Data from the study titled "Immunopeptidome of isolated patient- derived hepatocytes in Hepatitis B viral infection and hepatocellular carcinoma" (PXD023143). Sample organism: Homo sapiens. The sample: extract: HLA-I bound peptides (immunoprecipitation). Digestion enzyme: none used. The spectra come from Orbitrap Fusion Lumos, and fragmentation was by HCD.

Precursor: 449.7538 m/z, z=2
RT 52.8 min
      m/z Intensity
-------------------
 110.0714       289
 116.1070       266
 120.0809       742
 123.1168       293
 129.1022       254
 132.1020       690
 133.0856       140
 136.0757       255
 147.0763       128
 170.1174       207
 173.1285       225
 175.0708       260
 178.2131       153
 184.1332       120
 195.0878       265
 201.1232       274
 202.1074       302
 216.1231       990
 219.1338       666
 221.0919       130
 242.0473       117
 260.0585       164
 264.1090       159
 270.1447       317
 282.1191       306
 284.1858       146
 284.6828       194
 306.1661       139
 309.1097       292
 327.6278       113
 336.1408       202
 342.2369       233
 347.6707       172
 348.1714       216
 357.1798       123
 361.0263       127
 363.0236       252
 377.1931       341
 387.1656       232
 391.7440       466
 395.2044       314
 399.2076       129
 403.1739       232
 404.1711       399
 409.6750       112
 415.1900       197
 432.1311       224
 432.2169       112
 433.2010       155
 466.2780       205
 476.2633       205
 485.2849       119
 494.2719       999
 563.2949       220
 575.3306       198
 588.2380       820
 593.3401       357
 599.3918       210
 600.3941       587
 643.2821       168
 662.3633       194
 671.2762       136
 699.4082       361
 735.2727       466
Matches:
  GHSIVVSSL 99%
Modifications: none
Elemental formula: C39H67N11O13
Precursor mass error: +1.2 ppm
Bonds covered: 7 of 8
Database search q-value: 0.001
Protein match: TELO2-interacting protein 1 homolog (TTI1, O43156)
Residues: 228-236
Organism: Homo sapiens
Neutral mass: 897.493 Da
Residues the ladder does not order: G1-H2
Fragment assignments: imm. H = 110.0714 | y1 = 132.1020 | b2 = 195.0878 | y2-H2O = 201.1232 | y2 = 219.1338 | b3-H2O = 264.1090 | b3 = 282.1191 | y3 = 306.1661 | b4-H2O = 377.1931 | b4 = 395.2044 | a5 = 466.2780 | b5-H2O = 476.2633 | b5 = 494.2719 | b6-H2O = 575.3306 | b6 = 593.3401 | b7-H2O = 662.3633